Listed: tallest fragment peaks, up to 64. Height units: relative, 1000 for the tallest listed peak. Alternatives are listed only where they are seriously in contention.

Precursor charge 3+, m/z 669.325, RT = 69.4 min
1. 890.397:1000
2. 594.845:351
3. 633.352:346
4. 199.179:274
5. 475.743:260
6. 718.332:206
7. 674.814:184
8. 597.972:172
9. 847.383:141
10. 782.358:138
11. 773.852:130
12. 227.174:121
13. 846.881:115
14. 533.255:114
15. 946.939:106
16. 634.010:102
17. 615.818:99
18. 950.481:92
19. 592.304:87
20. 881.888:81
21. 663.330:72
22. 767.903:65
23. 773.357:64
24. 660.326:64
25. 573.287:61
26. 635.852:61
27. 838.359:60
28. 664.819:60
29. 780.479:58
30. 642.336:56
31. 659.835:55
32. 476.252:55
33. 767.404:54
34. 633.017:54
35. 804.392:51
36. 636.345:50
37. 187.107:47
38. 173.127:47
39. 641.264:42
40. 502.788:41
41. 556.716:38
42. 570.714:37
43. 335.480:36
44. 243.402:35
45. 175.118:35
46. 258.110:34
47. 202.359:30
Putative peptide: LLSEQSGPEN[+0.9840]DRNLYNR
Estimated confidence: good, 95%
Calculated monoisotopic mass: 2004.9501 Da; Intensity explained: 58%; Taxon: Enterocloster citroniae; Measured neutral mass: 2004.953 Da; Order taken from the database: G7-E9, D11-N16
Annotated peaks:
175.118 → y1
199.179 → a2
227.174 → b2
258.110 → internal EQ
475.743 → y7++
533.255 → y8++
674.814 → y11++
718.332 → y12++
773.357 → y13-H2O++
773.852 → y13-NH3++
782.358 → y13++
838.359 → y14-NH3++
846.881 → y14++
847.383 → y14++ isotope
881.888 → y15-NH3++
890.397 → y15++
946.939 → y16++
950.481 → y7

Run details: Sample details: material: cell lysate; treatment: vehicle (DMSO); time: 4 h. The sample was digested using trypsin. The mass spectrometer used for acquisition was Orbitrap Fusion.